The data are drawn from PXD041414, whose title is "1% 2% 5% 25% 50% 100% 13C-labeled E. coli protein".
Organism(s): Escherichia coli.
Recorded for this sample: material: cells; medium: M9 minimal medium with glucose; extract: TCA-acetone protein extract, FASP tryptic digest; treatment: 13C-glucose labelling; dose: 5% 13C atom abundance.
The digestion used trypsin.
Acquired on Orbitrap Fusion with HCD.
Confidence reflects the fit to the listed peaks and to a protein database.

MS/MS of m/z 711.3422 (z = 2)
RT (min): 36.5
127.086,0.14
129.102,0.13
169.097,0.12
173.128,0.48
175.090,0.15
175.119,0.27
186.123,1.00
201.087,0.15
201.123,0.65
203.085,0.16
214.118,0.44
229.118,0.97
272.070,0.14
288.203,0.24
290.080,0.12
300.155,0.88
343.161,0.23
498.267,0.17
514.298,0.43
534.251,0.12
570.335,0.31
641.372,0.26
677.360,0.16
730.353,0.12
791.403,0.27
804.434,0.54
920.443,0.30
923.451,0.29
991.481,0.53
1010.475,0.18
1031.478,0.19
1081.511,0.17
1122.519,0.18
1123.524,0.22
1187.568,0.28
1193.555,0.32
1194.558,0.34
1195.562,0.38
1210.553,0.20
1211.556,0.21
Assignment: VEAMAENYPEIR (almost certain)
Modifications: none; Explained intensity: 53%; Bond coverage: 9 of 11; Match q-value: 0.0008; Protein: D-malate dehydrogenase [decarboxylating] (dmlA, P76251); Location: 206-217; Taxon: Escherichia coli; Order taken from the database: V1-E2, P9-E10
What each peak is: 175.090 = internal-AM-CO, 175.119 = y1, 201.087 = internal-EA, 201.123 = a2, 203.085 = internal-AM, 229.118 = b2, 288.203 = y2, 300.155 = b3, 514.298 = y4, 677.360 = y5, 791.403 = y6, 920.443 = y7, 991.481 = y8, 1122.519 = y9, 1123.524 = y9 iso1, 1193.555 = y10, 1194.558 = y10 iso1, 1195.562 = y10 iso2
Probable co-eluting peptide: NVEASFELNDASK, charge 2, m/z 712.34; its peaks: 214.118 = b2, 343.161 = b3, 534.251 = y5, 923.451 = y8, 1010.475 = y9, 1081.511 = y10, 1210.553 = y11